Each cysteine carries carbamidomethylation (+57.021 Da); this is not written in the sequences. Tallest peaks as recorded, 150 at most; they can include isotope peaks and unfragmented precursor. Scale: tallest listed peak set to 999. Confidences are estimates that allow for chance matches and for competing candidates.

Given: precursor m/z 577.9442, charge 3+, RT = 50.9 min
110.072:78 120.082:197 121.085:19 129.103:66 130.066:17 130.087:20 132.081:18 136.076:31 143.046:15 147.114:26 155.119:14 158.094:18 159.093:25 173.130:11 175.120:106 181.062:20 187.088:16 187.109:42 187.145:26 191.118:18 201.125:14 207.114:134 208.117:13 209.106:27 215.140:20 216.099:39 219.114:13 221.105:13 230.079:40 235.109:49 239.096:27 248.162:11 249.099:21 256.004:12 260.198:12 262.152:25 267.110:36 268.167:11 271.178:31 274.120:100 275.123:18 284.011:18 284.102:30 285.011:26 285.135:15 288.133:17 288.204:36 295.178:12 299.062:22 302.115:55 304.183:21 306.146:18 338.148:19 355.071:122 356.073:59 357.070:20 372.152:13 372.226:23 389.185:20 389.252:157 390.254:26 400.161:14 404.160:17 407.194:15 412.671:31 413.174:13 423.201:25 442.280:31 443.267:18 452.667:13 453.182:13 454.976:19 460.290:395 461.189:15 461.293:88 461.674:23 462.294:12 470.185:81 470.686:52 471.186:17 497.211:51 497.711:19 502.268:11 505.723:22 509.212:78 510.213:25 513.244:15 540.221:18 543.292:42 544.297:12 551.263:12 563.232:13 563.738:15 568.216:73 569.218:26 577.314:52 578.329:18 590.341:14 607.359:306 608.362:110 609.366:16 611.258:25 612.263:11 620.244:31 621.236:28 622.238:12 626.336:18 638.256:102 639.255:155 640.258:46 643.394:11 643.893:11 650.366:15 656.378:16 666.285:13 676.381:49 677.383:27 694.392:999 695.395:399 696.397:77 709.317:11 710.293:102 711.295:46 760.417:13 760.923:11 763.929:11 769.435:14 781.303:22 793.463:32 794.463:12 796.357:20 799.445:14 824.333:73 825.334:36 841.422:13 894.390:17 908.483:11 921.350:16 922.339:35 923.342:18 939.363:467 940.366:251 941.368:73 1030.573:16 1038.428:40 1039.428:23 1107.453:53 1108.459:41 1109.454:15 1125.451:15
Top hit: DWEHAANDVSFATIR
Confidence: 99%
Modifications: none
Elemental formula: C76H110N22O25
Calculated mass: 1730.8012 Da
Error: +5.5 ppm
From protein: Signal transducer and activator of transcription 1-alpha/beta (STAT1, P42224)
Residues: 42-56
Taxon: Homo sapiens
Measured neutral mass: 1730.811 Da
Residues whose order the peaks leave open: D1-W2, E3-H4
Annotated peaks: 110.072 imm(H); 120.082 imm(F); 121.085 imm(F) M+1; 158.094 y1-NH3+; 159.093 imm(W); 175.120 y1+; 187.109 int(VS); 187.145 int(TI-CO); 191.118 int(FA-CO); 207.114 int(SF-CO); 208.117 int(SF-CO) M+1; 209.106 int(HA); 215.140 int(TI); 219.114 int(FA); 230.079 int(ND); 235.109 int(SF); 249.099 int(EH-H2O); 267.110 int(EH); 271.178 y2-NH3+; 274.120 a2+; 275.123 a2+ M+1; 284.102 b2-H2O+; 288.133 int(SFA-H2O); 288.204 y2+; 295.178 y5-H2O++; 302.115 b2+; 304.183 y5++; 306.146 int(SFA); 338.148 int(EHA); 372.152 int(AAND); 372.226 y3-NH3+; 389.252 y3+; 390.254 y3+ M+1; 404.160 b7-NH3++; 407.194 int(SFAT); 412.671 b7++; 413.174 b7++ M+1; 442.280 y4-H2O+; 443.267 y4-NH3+; 460.290 y4+; 461.293 y4+ M+1; 461.674 b8-NH3++; 462.294 y4+ M+2; 470.185 b8++; 470.686 b8++ M+1; 471.186 b8++ M+2; 540.221 a4+; 563.232 b10++; 563.738 b10++ M+1; 568.216 b4+; 569.218 b4+ M+1; 607.359 y5+; 608.362 y5+ M+1; 609.366 y5+ M+2; 611.258 a5+; 612.263 a5+ M+1; 639.255 b5+; 640.258 b5+ M+1; 676.381 y6-H2O+; 677.383 y6-H2O+ M+1; 694.392 y6+; 695.395 y6+ M+1; 696.397 y6+ M+2; 710.293 b6+; 711.295 b6+ M+1; 793.463 y7+; 794.463 y7+ M+1; 824.333 b7+; 825.334 b7+ M+1; 908.483 y8+; 921.350 b8-H2O+; 922.339 b8-NH3+; 923.342 b8-NH3+ M+1; 939.363 b8+; 940.366 b8+ M+1; 941.368 b8+ M+2; 1038.428 b9+; 1039.428 b9+ M+1; 1107.453 b10-H2O+; 1108.459 b10-H2O+ M+1; 1109.454 b10-H2O+ M+2

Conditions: The sample originates from Homo sapiens. Tandem mass spectra were obtained by HCD.